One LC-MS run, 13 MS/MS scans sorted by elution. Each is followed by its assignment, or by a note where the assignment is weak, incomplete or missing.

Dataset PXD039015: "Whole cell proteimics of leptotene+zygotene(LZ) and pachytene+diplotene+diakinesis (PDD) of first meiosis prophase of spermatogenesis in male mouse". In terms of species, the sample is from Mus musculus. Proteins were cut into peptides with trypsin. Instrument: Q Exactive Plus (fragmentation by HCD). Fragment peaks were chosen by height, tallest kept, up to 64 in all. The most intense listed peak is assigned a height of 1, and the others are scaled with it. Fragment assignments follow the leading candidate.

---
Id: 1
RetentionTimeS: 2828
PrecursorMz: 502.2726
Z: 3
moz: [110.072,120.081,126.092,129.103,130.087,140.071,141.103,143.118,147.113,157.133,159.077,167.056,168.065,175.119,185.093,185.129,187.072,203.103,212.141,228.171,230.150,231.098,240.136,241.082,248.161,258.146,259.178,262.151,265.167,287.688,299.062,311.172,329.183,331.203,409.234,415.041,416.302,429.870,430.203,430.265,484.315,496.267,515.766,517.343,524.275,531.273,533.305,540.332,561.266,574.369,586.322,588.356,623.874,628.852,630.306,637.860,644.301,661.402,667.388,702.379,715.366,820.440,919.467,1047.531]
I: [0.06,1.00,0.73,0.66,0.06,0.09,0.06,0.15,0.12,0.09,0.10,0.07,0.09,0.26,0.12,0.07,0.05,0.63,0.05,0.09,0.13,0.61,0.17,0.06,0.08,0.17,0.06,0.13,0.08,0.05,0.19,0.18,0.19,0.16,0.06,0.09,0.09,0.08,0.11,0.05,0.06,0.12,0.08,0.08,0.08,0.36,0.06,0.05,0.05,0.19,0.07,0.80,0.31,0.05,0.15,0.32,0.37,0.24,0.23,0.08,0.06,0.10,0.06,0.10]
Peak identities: 129.103 is y1-H2O, 203.103 is a2, 231.098 is b2, 637.860 is y11²⁺, 661.402 is y6, 574.369 is y5, 331.203 is y6²⁺, 147.113 is y1, 496.267 is precursor-H2O³⁺, 1047.531 is y9, 416.302 is y3, 524.275 is y9²⁺, 517.343 is y4, 515.766 is y9-NH3²⁺, 702.379 is y12²⁺, 586.322 is b5, 715.366 is b6, 259.178 is y4²⁺, 130.087 is y1-NH3, 287.688 is y5²⁺, 628.852 is y11-H2O²⁺
Candidate peptides:
- TEVKQEESGTLRK: very high
Matched intensity: 34%
Backbone bonds with an ion: 10 of 12
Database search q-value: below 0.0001

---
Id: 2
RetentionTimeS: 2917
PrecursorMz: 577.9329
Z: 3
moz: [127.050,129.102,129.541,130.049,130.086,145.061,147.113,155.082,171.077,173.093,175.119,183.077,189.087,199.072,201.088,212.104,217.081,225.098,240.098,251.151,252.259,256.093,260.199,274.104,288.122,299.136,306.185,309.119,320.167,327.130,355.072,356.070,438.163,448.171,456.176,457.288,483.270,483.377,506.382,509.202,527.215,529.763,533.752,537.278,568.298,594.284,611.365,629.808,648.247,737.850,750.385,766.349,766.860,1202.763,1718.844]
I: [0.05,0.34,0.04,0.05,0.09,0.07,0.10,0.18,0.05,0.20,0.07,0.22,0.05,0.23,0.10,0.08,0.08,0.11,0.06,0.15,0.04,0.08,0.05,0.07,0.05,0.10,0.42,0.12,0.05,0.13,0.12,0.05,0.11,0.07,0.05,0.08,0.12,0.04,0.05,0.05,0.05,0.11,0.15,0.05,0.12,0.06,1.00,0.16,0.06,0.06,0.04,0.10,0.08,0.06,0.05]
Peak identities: 611.365 is y6, 306.185 is y6²⁺, 129.102 is y1-H2O, 199.072 is int SE-H2O, 183.077 is b2-H2O, 173.093 is a2, 155.082 is int PG, 629.808 is y13²⁺, 327.130 is b4-H2O, 529.763 is y11²⁺, 147.113 is y1, 201.088 is b2, 766.349 is y16²⁺, 130.086 is y1-NH3, 457.288 is y4, 256.093 is int GSE-H2O, 217.081 is int SE, 212.104 is int GPG, 145.061 is int GS, 274.104 is int GSE, 240.098 is b3-H2O, 737.850 is y15²⁺, 594.284 is y12²⁺, 288.122 is int SEA, 127.050 is int GS-H2O, 456.176 is b5-H2O, 527.215 is b6-H2O, 189.087 is int SE-CO
Candidate peptides:
- EAGSEAESSSADPGPGRK: high
Matched intensity: 68%
Backbone bonds with an ion: 8 of 17
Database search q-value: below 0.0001

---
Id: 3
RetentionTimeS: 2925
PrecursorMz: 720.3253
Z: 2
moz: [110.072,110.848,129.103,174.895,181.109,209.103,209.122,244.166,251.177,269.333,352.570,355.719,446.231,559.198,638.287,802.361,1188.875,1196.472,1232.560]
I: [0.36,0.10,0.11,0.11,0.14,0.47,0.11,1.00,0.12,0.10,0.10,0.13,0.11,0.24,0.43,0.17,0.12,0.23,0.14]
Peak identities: 244.166 is y2, 209.103 is b2, 638.287 is b6, 110.072 is H immonium, 559.198 is int PSGDSD, 1196.472 is b12, 802.361 is y8, 181.109 is a2, 446.231 is y4, 129.103 is y1-H2O
Candidate peptides:
- HANSEVPSGDSDPK: high
Matched intensity: 76%
Backbone bonds with an ion: 4 of 13
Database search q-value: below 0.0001

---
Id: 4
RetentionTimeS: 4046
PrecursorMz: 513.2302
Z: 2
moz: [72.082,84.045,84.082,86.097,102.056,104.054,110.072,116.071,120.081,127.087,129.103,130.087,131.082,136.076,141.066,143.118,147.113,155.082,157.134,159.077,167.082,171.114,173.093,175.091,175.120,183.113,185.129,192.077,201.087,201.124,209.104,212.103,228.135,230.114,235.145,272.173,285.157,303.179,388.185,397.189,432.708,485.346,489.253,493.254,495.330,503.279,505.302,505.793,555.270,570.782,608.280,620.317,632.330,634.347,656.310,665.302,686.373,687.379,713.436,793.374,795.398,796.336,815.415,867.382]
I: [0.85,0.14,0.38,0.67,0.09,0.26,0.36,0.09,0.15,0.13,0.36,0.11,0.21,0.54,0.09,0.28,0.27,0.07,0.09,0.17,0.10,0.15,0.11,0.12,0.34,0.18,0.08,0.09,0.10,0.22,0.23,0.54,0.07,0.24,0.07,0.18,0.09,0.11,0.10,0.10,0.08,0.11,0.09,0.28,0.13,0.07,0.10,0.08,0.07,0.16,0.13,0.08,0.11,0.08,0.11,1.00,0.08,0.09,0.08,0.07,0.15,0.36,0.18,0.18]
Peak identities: 665.302 is y6, 212.103 is b3-H2O, 796.336 is y7, 175.120 is y1, 493.254 is y4, 104.054 is M immonium, 230.114 is b3, 131.082 is a2, 867.382 is y8, 159.077 is b2, 120.081 is F immonium, 608.280 is y5, 141.066 is b2-H2O
Candidate peptides:
- ASAMGDGNFR: very high
Matched intensity: 32%
Backbone bonds with an ion: 6 of 9
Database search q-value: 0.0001

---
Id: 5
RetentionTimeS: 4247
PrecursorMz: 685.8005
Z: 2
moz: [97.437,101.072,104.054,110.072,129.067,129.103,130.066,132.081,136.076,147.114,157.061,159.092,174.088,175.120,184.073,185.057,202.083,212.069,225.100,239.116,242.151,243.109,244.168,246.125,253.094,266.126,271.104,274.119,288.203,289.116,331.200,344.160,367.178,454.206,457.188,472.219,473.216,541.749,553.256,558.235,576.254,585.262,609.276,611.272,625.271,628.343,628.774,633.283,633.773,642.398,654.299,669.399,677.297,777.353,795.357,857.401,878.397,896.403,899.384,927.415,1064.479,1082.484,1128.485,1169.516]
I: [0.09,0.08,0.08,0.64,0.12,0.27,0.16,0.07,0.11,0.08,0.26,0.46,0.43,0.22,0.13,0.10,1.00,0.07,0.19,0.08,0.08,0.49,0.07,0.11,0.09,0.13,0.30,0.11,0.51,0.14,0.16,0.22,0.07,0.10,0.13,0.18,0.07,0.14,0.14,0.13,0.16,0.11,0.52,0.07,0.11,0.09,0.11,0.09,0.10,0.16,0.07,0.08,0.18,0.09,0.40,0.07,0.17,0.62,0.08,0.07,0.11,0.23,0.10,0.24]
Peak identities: 202.083 is b2, 110.072 is H immonium, 896.403 is y7, 609.276 is y5, 243.109 is y2, 159.092 is W immonium, 174.088 is a2, 795.357 is y6, 271.104 is b3-H2O, 1169.516 is y9, 1082.484 is y8, 344.160 is y3, 225.100 is y2-H2O, 472.219 is y4, 878.397 is y7-H2O, 576.254 is y9-H2O²⁺, 289.116 is b3, 553.256 is int TWHQ, 541.749 is y8²⁺, 184.073 is b2-H2O, 457.188 is b4-H2O, 558.235 is b5-H2O, 266.126 is int HQ, 246.125 is int SW-CO, 585.262 is y9²⁺, 274.119 is int SW, 628.774 is y10²⁺, 1064.479 is y8-H2O, 1128.485 is b9, 454.206 is y4-H2O, 185.057 is b2-NH3, 777.353 is y6-H2O, 633.283 is b10²⁺, 899.384 is b7, 101.072 is Q immonium, 239.116 is int TH, 611.272 is int WTWH
Candidate peptides:
- NSSWTWHQTHS: very high
Matched intensity: 71%
Backbone bonds with an ion: 10 of 10
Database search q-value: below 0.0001

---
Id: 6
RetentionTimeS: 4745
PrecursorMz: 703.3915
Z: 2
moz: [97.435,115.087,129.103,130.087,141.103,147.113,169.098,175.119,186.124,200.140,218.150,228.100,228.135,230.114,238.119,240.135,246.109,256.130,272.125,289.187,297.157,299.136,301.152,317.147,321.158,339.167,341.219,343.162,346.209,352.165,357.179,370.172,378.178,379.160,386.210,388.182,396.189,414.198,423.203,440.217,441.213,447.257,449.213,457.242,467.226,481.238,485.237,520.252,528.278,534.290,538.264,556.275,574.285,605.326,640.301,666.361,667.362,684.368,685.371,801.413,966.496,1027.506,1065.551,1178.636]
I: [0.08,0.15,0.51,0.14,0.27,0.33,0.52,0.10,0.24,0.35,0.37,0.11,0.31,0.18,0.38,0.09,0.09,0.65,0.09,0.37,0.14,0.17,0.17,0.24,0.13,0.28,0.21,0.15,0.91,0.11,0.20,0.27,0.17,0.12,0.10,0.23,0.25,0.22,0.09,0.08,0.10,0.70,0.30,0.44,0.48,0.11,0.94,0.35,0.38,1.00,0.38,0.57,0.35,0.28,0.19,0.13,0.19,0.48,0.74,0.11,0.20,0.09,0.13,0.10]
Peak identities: 129.103 is y1-H2O, 200.140 is a2, 147.113 is y1, 228.135 is b2, 341.219 is b3, 966.496 is y9, 130.087 is y1-NH3
Candidate peptides:
- NLLVTSGKDTMVK: high
Matched intensity: 11%
Backbone bonds with an ion: 4 of 12
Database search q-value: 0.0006

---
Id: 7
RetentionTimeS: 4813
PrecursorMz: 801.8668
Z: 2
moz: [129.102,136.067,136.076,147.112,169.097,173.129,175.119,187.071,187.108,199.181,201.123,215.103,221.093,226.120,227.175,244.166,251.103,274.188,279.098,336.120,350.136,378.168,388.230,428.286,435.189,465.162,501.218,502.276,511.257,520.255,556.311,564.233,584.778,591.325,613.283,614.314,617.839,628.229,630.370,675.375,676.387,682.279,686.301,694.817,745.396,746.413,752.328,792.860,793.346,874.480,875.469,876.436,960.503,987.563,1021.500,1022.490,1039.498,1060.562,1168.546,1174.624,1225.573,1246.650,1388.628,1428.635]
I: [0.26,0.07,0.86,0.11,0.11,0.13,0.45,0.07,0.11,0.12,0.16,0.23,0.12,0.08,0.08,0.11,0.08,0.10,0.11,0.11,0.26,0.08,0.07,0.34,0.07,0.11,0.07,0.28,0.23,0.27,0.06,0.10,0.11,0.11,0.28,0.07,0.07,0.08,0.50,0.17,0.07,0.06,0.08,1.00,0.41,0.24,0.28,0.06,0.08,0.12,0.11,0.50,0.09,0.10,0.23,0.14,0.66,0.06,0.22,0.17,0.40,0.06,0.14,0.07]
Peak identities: 694.817 is y11²⁺, 136.076 is Y immonium, 1039.498 is y8, 876.436 is y7, 630.370 is y5, 175.119 is y1, 745.396 is y6, 1225.573 is y10, 752.328 is y12²⁺, 502.276 is y4, 613.283 is y10²⁺, 520.255 is y8²⁺, 350.136 is int YGE, 511.257 is y8-H2O²⁺, 215.103 is b2, 1021.500 is y8-H2O, 1168.546 is y9, 1388.628 is y11, 221.093 is int YG, 336.120 is int DYG, 187.108 is a2, 465.162 is int DYGE, 279.098 is int DY, 584.778 is y9²⁺, 564.233 is b5, 274.188 is y2, 793.346 is precursor-NH3²⁺, 686.301 is y11-NH3²⁺, 251.103 is int DY-CO, 378.168 is b3, 435.189 is b4, 388.230 is y3, 187.071 is int GE, 792.860 is precursor-H2O²⁺
Candidate peptides:
- VDYGEYMDKNNVR: very high
Matched intensity: 71%
Backbone bonds with an ion: 12 of 12
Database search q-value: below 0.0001

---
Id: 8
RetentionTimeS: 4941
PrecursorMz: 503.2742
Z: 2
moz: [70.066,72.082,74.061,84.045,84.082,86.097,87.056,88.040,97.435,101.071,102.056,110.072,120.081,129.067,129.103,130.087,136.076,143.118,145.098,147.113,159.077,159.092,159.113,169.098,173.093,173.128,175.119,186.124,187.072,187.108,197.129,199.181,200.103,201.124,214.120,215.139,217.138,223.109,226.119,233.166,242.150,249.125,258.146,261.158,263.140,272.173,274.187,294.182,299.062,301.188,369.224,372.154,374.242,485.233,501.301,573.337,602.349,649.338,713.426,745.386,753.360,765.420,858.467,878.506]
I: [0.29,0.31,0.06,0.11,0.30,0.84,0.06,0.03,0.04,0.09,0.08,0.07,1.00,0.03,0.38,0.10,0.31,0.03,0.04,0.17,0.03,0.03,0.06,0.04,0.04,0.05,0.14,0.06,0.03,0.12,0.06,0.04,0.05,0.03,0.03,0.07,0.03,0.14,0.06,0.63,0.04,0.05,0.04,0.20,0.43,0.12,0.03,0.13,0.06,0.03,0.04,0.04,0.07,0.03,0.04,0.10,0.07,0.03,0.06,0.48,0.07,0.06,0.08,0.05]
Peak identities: 120.081 is F immonium, 86.097 is L/I immonium, 233.166 is a2, 745.386 is b7, 129.103 is y1-H2O, 84.082 is K-NH3 immonium, 261.158 is b2, 147.113 is y1, 84.045 is Q-NH3 immonium, 130.087 is y1-NH3, 573.337 is y5, 101.071 is Q immonium, 858.467 is y8, 374.242 is y3, 87.056 is N immonium, 200.103 is int AQ, 242.150 is int QL, 372.154 is int GDAQ, 88.040 is D immonium, 187.072 is int DA, 159.077 is int DA-CO
Candidate peptides:
- FLGDAQLNK: very high
Matched intensity: 57%
Backbone bonds with an ion: 6 of 8
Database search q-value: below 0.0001

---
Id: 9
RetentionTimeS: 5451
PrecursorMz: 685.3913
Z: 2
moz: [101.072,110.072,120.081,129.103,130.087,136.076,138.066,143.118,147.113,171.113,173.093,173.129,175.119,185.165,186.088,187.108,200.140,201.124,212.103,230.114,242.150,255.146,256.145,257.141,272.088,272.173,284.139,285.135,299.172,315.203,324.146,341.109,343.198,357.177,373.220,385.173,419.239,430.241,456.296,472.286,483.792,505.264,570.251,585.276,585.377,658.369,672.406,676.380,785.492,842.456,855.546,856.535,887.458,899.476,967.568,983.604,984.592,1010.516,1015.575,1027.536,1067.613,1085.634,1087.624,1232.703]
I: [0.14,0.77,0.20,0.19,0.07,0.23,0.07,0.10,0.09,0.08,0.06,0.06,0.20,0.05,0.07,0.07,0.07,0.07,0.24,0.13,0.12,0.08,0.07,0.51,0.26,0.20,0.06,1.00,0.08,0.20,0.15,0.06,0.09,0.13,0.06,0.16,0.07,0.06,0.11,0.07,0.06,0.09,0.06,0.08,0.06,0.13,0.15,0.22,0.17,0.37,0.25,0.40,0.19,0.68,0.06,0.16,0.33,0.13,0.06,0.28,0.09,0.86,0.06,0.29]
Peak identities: 285.135 is b2, 1085.634 is y10, 110.072 is H immonium, 257.141 is a2, 856.535 is y8, 984.592 is y9, 1232.703 is y11, 212.103 is int TQ-H2O, 676.380 is precursor-H2O²⁺, 175.119 is y1, 272.173 is y2, 120.081 is F immonium, 785.492 is y7, 672.406 is y6, 101.072 is Q immonium, 230.114 is int TQ, 1067.613 is y10-H2O, 585.276 is b5, 255.146 is y2-NH3, 201.124 is int LS, 472.286 is y4, 967.568 is y9-NH3, 373.220 is y3, 585.377 is y5, 173.129 is int LS-CO, 483.792 is y9-H2O²⁺
Candidate peptides:
- HFTQALSIVTPR: high
Matched intensity: 56%
Backbone bonds with an ion: 11 of 11
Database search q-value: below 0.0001

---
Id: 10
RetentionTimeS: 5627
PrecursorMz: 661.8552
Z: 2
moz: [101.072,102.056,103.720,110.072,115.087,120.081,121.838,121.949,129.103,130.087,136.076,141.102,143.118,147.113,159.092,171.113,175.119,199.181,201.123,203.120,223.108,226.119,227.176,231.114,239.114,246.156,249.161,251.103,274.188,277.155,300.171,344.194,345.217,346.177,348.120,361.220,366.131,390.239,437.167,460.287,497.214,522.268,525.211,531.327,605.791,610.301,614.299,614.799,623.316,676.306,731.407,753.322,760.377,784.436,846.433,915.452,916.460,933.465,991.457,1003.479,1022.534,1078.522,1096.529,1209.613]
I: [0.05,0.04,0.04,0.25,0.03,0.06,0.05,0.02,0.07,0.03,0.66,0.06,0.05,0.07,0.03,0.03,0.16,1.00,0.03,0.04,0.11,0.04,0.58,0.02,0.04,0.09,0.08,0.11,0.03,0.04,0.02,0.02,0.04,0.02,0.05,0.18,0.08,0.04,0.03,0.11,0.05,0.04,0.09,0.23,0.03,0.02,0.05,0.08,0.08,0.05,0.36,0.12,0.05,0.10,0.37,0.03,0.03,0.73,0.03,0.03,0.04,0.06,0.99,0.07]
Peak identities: 199.181 is a2, 1096.529 is y10, 933.465 is y9, 136.076 is Y immonium, 227.176 is b2, 846.433 is y8, 731.407 is y7, 531.327 is y5, 361.220 is y3, 175.119 is y1, 251.103 is int YS, 460.287 is y4, 223.108 is int YS-CO, 366.131 is int YSD, 249.161 is int LY-CO, 1209.613 is y11, 1078.522 is y10-H2O, 348.120 is int YSD-H2O, 143.118 is int AV-CO, 102.056 is E immonium, 390.239 is b3, 277.155 is int LY, 916.460 is y9-H2O 13C, 915.452 is y9-H2O, 437.167 is int YSDA, 274.188 is y2, 171.113 is int AV, 344.194 is y3-NH3
Candidate peptides:
- LLYSDAEAVSVR: very high
Matched intensity: 76%
Backbone bonds with an ion: 10 of 11
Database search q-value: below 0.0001

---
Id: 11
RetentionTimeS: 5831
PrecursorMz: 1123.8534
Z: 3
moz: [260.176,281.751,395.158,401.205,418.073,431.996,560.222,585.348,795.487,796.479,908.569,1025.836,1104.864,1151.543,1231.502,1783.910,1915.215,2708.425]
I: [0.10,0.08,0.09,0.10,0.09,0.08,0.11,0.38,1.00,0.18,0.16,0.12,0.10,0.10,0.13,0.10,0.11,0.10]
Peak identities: 795.487 is y7, 585.348 is y5, 908.569 is y8, 1231.502 is b22²⁺, 401.205 is b4
Candidate peptides:
- AEVTEEVEDGKEEDEEEEAENALPIPANKR: low

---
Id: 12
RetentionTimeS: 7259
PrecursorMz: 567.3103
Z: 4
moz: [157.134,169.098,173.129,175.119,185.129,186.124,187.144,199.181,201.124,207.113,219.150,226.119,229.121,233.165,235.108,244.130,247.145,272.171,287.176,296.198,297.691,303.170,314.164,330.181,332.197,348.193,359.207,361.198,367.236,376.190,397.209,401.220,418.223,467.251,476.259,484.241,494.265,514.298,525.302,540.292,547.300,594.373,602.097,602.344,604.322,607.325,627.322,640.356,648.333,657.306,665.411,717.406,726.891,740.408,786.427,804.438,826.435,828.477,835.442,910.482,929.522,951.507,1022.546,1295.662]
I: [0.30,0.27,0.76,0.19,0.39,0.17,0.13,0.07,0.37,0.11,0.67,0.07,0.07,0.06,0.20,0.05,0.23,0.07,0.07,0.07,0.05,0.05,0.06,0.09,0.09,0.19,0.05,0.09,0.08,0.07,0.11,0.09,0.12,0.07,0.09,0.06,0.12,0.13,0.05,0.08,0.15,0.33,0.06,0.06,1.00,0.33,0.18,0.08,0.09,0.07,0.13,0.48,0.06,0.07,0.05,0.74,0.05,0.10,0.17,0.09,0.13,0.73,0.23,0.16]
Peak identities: 173.129 is a2, 201.124 is b2, 607.325 is y16³⁺, 175.119 is y1, 348.193 is b3, 627.322 is y5, 1295.662 is y11, 397.209 is int PALD, 330.181 is b3-H2O, 648.333 is y11²⁺, 910.482 is y16²⁺, 540.292 is y4, 740.408 is y6, 314.164 is y5²⁺, 525.302 is int PALDK, 826.435 is y14²⁺
Candidate peptides:
- SLFVPALDKPETDLLSHLDR: high
Matched intensity: 25%
Backbone bonds with an ion: 9 of 19
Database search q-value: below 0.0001
Likely also present: VFLDFFTYAPPKPR, charge 3, m/z 566.64; its peaks: 247.145 is b2, 272.171 is y2, 594.373 is y5, 665.411 is y6, 828.477 is y7, 929.522 is y8

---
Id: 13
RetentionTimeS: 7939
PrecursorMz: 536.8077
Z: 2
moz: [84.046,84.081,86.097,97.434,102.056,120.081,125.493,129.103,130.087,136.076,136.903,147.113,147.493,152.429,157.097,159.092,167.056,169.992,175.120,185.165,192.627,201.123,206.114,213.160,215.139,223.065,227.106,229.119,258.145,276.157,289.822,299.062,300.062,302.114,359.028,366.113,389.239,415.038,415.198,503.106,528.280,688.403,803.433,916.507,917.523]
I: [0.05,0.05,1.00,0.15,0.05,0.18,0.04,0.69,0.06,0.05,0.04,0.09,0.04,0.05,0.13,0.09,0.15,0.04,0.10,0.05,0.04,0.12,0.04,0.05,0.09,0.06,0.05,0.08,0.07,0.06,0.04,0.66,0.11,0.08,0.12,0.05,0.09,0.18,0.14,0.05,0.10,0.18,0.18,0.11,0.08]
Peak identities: 86.097 is L/I immonium, 129.103 is a2, 688.403 is y5, 803.433 is y6, 415.198 is int LDW, 157.097 is b2, 201.123 is int LD-CO, 916.507 is y7, 528.280 is int LDWL, 159.092 is W immonium, 389.239 is y3, 147.113 is y1, 229.119 is int LD, 302.114 is int DW, 258.145 is y2-H2O, 276.157 is y2, 130.087 is y1-NH3, 102.056 is E immonium, 84.081 is K-NH3 immonium, 213.160 is int VL, 185.165 is int VL-CO, 84.046 is E-H2O immonium
Candidate peptides:
- GVLDWLIEK: very high
Matched intensity: 59%
Backbone bonds with an ion: 6 of 8
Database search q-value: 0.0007